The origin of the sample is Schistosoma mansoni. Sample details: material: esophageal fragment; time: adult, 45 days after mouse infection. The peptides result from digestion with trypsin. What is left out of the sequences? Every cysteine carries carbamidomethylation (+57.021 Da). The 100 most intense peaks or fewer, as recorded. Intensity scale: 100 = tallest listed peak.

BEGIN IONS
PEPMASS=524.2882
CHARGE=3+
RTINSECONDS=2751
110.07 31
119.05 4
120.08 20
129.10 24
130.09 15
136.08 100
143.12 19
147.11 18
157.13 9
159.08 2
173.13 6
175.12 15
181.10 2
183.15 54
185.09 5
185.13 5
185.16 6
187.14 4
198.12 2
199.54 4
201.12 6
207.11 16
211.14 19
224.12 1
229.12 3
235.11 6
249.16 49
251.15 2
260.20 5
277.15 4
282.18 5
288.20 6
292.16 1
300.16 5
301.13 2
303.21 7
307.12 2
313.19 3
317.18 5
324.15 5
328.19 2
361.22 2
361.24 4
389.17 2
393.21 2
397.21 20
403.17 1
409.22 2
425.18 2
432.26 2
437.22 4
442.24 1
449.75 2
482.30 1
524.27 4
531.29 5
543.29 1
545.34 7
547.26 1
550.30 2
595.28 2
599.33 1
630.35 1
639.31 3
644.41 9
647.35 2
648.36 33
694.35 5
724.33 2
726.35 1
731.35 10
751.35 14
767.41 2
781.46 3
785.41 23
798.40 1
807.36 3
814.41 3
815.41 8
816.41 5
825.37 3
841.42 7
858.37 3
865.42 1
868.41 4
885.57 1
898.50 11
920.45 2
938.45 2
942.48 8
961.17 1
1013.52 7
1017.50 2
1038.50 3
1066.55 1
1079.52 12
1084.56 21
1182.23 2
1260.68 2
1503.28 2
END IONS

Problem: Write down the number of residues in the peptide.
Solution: Peptide length = 14 residues.

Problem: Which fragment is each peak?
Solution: 147.11 y(1); 260.20 y(2); 361.24 y(3); 648.36 y(6); 785.41 y(7); 393.21 y(7)++; 898.50 y(8); 449.75 y(8)++; 1013.52 y(9); 1084.56 y(10); 599.33 y(11)++; 277.15 b(2); 129.10 y(1)-H2O; 130.09 y(1)-NH3; 630.35 y(6)-H2O; 767.41 y(7)-H2O; 1066.55 y(10)-H2O; 249.16 a(2); 157.13 internal-IA-CO; 159.08 internal-GT; 183.15 internal-PI-CO; 185.13 internal-IA; 201.12 internal-DI-CO; 211.14 internal-PI; 229.12 internal-DI; 251.15 internal-IH; 282.18 internal-PIA; 300.16 internal-IAD; 389.17 internal-GTET; 397.21 internal-PIAD; 409.22 internal-IHGT; 425.18 internal-HGTE; 437.22 internal-ADIH; 647.35 internal-PIADIH; 110.07 immonium H; 136.08 immonium Y

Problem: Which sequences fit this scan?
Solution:
1. LYPIADIHGTETLK [confident]
Probably co-isolated: YKQDHDAYQPLLSDYHVLEKR, charge 5, m/z 524.47; its peaks: 175.12 y(1); 292.16 b(2); 303.21 y(2); 432.26 y(3); 545.34 y(4); 644.41 y(5); 858.37 b(7)